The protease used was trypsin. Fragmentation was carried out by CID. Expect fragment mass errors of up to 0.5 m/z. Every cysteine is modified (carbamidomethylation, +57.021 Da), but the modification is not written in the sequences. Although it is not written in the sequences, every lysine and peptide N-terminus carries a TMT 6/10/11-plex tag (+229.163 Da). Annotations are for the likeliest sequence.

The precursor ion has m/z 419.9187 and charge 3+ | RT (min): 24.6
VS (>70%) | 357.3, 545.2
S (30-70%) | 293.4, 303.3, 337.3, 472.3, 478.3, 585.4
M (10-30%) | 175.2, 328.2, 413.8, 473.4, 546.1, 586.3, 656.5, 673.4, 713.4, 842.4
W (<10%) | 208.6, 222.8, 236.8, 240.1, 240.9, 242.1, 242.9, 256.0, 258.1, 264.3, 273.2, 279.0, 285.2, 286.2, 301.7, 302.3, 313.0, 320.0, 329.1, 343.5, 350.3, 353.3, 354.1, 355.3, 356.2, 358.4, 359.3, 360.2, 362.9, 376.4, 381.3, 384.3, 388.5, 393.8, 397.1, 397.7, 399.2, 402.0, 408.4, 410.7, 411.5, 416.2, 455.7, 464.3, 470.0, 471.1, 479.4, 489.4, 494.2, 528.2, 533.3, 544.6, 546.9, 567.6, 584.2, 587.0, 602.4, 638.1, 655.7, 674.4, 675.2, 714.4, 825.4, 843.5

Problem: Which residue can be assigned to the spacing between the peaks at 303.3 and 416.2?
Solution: That is a gap of 112.9, so it matches leucine or isoleucine (L/I) (residue mass 113.1).

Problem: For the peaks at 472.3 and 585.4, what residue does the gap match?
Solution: Observed difference: 113.1. Matching residue: leucine or isoleucine (L/I). Residue mass: 113.1.

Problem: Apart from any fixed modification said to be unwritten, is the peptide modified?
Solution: The answer is no.

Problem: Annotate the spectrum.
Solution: {"y1 +R": 175.2, "y2 +Q": 303.3, "y3 +I": 416.2, "y3++": 208.6, "y4 +E": 545.2, "y5 +Q": 673.4, "y5++": 337.3, "y6++ +L": 393.8, "b2 +EI": 472.3, "b3 +L": 585.4, "b3++": 293.4, "b4 +Q": 713.4, "b4++": 357.3, "b5 +E": 842.4, "b6++ +I": 478.3, "y3-NH3": 399.2, "y4-NH3": 528.2, "y5-H2O++": 328.2, "b2 iso1": 473.4, "y4 iso1": 546.1, "b3 iso1": 586.3, "y5 iso1": 674.4, "b4 iso1": 714.4, "b5 iso1": 843.5}

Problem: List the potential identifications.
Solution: EILQEIQR 0.98

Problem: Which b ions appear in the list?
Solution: b2, b3, b4, b5 and b6.